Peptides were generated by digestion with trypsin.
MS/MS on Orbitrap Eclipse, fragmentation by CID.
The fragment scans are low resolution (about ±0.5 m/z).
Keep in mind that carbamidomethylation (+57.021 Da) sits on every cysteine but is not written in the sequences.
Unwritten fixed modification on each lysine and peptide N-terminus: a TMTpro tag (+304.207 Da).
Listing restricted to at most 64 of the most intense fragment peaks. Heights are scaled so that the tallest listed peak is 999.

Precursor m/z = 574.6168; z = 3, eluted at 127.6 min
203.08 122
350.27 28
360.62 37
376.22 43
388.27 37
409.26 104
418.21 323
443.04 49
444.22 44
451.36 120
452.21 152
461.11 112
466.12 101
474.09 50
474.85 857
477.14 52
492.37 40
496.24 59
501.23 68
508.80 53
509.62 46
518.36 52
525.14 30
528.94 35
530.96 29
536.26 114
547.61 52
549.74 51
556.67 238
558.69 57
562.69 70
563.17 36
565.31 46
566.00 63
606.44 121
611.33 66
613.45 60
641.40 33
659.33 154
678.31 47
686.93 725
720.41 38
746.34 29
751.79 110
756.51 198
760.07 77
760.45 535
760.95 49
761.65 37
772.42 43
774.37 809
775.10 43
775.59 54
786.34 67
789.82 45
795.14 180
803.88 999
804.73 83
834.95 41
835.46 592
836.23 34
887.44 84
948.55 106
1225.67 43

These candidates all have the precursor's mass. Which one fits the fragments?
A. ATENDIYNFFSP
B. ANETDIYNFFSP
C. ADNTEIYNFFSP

Option A: ATENDIYNFFSP. The b and y ions that match come to 12 for A, 10 for B and 9 for C.

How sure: confident
What each peak is:
- 203.08: y2
- 350.27: y3
- 376.22: b1
- 418.21: b5^2
- 474.85: b6^2
- 556.67: b7^2
- 606.44: b3
- 611.33: y5
- 613.45: b8^2
- 686.93: b9^2
- 720.41: b4
- 760.45: b10^2
- 774.37: y6
- 795.14: b11-H2O^2
- 803.88: b11^2
- 835.46: b5
- 887.44: y7
- 948.55: b6
- 1225.67: b8